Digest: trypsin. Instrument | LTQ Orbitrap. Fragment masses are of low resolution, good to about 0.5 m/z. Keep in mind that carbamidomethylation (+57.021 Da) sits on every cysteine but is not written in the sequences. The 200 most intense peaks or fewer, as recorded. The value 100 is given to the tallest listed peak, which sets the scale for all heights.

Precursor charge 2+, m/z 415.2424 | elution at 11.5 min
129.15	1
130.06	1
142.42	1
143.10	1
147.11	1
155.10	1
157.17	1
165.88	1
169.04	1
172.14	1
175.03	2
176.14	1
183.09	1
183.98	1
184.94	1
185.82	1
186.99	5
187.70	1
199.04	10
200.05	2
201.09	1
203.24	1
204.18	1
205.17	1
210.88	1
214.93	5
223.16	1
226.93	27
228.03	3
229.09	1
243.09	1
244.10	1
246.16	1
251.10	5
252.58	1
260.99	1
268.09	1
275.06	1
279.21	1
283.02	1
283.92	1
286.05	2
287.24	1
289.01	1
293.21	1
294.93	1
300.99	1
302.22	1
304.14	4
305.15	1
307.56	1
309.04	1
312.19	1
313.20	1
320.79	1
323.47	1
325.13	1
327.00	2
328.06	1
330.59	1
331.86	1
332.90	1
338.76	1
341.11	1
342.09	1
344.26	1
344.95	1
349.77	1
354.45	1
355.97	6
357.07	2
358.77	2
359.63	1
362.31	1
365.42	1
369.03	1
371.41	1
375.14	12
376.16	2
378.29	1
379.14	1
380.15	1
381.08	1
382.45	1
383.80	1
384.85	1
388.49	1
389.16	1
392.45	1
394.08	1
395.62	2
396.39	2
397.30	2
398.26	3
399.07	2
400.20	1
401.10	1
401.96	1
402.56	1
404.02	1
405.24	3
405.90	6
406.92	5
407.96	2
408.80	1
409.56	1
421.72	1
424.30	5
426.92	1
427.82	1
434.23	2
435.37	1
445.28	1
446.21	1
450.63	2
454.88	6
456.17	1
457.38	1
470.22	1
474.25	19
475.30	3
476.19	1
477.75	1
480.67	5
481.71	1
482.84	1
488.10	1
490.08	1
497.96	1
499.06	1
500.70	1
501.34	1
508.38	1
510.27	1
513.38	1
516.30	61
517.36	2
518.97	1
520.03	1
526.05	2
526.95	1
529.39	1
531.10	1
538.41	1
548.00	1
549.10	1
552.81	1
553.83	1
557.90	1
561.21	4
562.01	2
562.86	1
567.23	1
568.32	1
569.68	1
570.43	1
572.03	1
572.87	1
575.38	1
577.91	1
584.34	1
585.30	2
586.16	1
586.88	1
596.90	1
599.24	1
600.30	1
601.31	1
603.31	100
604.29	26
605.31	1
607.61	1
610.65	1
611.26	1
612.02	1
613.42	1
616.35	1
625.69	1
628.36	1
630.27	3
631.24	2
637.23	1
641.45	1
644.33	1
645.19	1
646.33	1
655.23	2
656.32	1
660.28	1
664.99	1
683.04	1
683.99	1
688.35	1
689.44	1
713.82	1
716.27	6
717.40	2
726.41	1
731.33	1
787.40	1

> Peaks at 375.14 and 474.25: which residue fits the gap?
The gap comes to 99.11. The residue that fits is valine (V), residue mass 99.07.

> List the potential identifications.
ILEVAER, very high, 99%

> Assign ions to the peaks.
y1+ at 175.03, a2+ at 199.04, b2+ at 226.93, y2+ at 304.14, b3+ at 355.97, y3+ at 375.14, y3+ isotope at 376.16, y4+ at 474.25, y4+ isotope at 475.30, y5-H2O+ at 585.30, y5-H2O+ isotope at 586.16, y5+ at 603.31, y5+ isotope at 604.29, y6+ at 716.27, y6+ isotope at 717.40

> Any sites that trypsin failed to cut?
No, none.

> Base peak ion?
The ion y5+ gives the peak at m/z 603.31; it corresponds to the last 5 residues (EVAER), charge 1+.

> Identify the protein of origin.
Succinate dehydrogenase flavoprotein subunit (GJQ57_12940, A0A7X2HN46, Ralstonia pickettii), residues 491 to 497; it is shared, with other genes numbering 2.

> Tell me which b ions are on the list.
b2 and b3.